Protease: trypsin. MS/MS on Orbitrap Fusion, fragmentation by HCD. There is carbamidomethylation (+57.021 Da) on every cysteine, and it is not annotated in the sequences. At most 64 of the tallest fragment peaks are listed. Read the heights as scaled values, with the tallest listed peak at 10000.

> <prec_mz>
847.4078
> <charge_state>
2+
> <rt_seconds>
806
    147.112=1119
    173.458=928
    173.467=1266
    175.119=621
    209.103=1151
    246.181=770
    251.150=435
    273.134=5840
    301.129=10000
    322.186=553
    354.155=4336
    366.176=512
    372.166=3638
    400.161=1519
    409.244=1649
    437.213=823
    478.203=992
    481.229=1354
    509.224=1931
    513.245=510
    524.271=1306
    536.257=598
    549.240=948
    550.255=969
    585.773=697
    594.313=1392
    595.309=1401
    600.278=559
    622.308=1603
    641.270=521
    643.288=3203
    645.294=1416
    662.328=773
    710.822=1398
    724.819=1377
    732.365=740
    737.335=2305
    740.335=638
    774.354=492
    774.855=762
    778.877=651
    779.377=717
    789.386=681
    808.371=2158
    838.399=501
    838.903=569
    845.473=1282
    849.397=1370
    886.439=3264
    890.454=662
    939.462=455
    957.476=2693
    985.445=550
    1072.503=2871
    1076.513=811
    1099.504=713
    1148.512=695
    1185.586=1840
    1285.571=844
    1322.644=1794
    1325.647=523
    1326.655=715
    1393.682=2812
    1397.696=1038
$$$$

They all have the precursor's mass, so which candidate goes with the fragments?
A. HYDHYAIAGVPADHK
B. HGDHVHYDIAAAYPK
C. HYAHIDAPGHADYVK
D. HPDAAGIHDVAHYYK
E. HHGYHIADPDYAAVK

HYAHIDAPGHADYVK, choice C. Per candidate, the matched b and y ions number 5 for A, 3 for B, 27 for C, 5 for D and 5 for E.

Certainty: very high, 99%
Identified fragments: 301.129 b2; 273.134 a2; 354.155 b3-H2O; 372.166 b3; 886.439 y8; 643.288 b12++; 1072.503 y10; 1393.682 y13; 957.476 y9; 737.335 b6; 808.371 b7; 509.224 b4; 1185.586 y11; 1322.644 y12; 409.244 y3; 622.308 b5; 595.309 y5; 594.313 a5; 724.819 b13++; 481.229 a4; 524.271 y4; 209.103 int AH; 147.112 y1; 478.203 int PGHAD; 550.255 b10++; 1285.571 b12; 437.213 int AHID; 246.181 y2; 774.855 b14++ isotope; 732.365 y6; 779.377 y14++ isotope; 1099.504 b10; 585.773 b11++; 789.386 y7; 778.877 y14++; 838.903 p-H2O++ isotope; 322.186 int AHI; 641.270 int PGHADY; 366.176 int HID; 838.399 p-H2O++; 774.354 b14++; 939.462 y9-H2O; 251.150 int HI